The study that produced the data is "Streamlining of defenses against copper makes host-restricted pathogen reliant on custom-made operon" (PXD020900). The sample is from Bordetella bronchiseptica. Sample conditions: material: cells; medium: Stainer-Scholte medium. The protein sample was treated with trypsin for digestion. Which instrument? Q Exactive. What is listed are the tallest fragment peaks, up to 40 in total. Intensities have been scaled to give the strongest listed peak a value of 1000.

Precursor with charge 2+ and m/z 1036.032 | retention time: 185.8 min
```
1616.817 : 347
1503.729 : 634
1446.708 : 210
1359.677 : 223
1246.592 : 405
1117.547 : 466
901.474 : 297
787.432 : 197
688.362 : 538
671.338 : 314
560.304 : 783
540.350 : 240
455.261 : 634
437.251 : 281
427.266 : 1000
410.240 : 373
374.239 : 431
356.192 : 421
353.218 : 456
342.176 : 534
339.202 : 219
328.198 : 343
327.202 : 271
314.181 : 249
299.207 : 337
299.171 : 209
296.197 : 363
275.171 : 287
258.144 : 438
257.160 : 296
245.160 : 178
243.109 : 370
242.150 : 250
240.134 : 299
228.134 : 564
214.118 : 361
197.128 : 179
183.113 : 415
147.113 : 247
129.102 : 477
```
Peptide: GALGGVLGSLESENVQGEVQK (99%)
Mods: none; Explained intensity: 76%; Bond coverage: 16 of 20; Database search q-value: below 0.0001; Protein: Fructose-1,6-bisphosphatase class 1 (fbp, Q7WL20); Location: 45-65; Precursor neutral mass: 2070.049 Da; Order not shown by the fragments: G1-L3, S12-E13, G17-E18
Peak annotations: 147.113 = y1, 275.171 = y2, 374.239 = y3, 560.304 = y5, 688.362 = y6, 787.432 = y7, 901.474 = y8, 1117.547 = y10, 1246.592 = y11, 1359.677 = y12, 1446.708 = y13, 1503.729 = y14, 1616.817 = y15, 242.150 = b3, 299.171 = b4, 356.192 = b5, 455.261 = b6, 129.102 = y1-H2O, 257.160 = y2-H2O, 258.144 = y2-NH3, 671.338 = y6-NH3, 437.251 = b6-H2O, 328.198 = a5, 427.266 = a6, 214.118 = int. NV, 228.134 = int. VQ, 327.202 = int. LGGV, 342.176 = int. NVQ